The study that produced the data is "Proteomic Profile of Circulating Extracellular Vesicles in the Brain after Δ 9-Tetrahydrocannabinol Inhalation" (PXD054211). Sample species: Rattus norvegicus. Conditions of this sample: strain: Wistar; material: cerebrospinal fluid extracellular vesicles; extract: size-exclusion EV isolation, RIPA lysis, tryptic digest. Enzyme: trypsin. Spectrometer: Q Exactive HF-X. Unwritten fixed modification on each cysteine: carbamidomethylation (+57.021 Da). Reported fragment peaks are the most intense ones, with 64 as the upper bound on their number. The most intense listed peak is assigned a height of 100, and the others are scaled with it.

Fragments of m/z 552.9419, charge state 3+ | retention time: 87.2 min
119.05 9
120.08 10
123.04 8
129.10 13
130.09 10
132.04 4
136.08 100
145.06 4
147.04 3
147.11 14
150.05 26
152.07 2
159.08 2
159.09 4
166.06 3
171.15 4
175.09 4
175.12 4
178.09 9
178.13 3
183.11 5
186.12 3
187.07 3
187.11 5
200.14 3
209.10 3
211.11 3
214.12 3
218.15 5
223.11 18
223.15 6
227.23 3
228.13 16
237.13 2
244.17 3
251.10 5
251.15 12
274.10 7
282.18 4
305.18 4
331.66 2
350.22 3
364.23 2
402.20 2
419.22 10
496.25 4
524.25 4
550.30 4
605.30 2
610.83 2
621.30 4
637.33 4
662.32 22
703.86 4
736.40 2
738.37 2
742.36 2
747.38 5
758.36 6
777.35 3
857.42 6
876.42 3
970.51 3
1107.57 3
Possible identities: unknown